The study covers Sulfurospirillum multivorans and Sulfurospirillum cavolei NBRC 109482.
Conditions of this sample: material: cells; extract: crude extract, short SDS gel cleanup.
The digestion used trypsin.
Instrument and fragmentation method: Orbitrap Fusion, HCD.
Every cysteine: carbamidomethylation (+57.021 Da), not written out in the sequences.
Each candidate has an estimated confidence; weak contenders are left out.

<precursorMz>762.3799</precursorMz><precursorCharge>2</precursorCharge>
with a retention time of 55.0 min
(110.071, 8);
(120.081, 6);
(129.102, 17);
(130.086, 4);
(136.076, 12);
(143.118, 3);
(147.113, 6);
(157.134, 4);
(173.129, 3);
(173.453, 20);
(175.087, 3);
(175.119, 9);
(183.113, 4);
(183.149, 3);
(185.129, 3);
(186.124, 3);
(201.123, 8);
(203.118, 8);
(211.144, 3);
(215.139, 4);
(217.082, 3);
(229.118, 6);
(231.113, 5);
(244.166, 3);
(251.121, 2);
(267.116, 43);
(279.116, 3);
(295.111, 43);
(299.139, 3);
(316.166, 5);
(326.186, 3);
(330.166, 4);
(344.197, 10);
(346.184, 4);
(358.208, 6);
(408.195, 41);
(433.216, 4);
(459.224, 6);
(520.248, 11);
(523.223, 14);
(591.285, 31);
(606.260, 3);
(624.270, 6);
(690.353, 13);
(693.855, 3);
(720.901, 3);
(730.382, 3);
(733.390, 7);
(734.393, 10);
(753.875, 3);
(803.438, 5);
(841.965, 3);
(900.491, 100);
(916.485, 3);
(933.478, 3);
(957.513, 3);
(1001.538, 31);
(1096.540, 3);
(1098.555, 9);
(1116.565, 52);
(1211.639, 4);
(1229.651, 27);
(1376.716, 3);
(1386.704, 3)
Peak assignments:
immonium F: 120.081
y1: 175.119
int(PL-CO): 183.149
int(LD-CO): 201.123
int(PL): 211.144
int(DT): 217.082
int(LD): 229.118
b2-CH4SO: 231.113
a2: 267.116
b2: 295.111
int(LDT): 330.166
b3-CH4SO: 344.197
y3: 346.184
b3: 408.195
y4: 433.216
b4-CH4SO: 459.224
y5: 520.248
b4: 523.223
y6: 591.285
b5-H2O: 606.260
b5: 624.270
y7: 690.353
precursor-CH4SO++: 730.382
precursor-NH3++: 753.875
y8: 803.438
y9: 900.491
b8: 933.478
y10: 1001.538
y11-H2O: 1098.555
y11: 1116.565
y12-H2O: 1211.639
y12: 1229.651
y13: 1376.716
Proposed peptides:
1. M(+15.99)FLDTPLVASSGNR	99%
Molecular formula: C65H106N18O22S
Calculated monoisotopic mass: 1522.7450 Da
Error: +0.2 ppm
Backbone bonds with an ion: 12 of 13
Source protein: Outer membrane porin (SMUL_0636, A0AA86AJX8)
Protein positions: 130-143
Neutral mass: 1522.745 Da
Residues the ladder does not order: G12-N13